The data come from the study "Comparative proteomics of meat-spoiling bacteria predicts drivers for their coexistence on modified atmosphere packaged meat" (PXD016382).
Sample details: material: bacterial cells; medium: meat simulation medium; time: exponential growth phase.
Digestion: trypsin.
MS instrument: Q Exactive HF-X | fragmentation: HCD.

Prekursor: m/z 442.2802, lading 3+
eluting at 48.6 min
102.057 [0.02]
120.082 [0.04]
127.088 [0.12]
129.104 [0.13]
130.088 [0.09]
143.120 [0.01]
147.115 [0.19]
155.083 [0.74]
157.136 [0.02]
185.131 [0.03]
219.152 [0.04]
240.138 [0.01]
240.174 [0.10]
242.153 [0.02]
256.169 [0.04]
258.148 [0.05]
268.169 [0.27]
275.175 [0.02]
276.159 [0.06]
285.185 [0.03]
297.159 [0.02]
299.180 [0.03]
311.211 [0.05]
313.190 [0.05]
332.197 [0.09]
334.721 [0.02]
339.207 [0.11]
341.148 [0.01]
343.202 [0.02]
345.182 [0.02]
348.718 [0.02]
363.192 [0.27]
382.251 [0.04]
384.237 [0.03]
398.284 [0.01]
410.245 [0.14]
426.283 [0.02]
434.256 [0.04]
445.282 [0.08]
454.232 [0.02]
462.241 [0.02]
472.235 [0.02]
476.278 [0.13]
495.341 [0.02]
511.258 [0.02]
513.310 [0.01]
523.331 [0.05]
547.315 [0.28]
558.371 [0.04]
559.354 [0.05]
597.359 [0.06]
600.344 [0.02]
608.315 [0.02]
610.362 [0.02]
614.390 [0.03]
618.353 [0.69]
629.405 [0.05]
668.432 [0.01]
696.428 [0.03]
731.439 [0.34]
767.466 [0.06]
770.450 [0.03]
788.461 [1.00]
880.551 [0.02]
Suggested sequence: PVRPFVAIIGGAK
Conf.: 90%
Not ruled out: nothing close
Elemental formula: C63H105N17O14
Mass error: +12.1 ppm
Cleavages seen: 8 of 12
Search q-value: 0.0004
Specificity: one end was not made by the enzyme
Assignments: 120.08 (imm. F) | 129.10 (y1-H2O) | 130.09 (y1-NH3) | 147.12 (y1) | 258.15 (y3-NH3) | 275.18 (y3) | 299.18 (b5 2+) | 332.20 (y4) | 348.72 (b6 2+) | 384.24 (b7 2+) | 445.28 (y5) | 558.37 (y6) | 597.36 (b5) | 614.39 (y12 2+) | 629.41 (y7) | 668.43 (a6) | 696.43 (b6) | 767.47 (b7) | 880.55 (b8)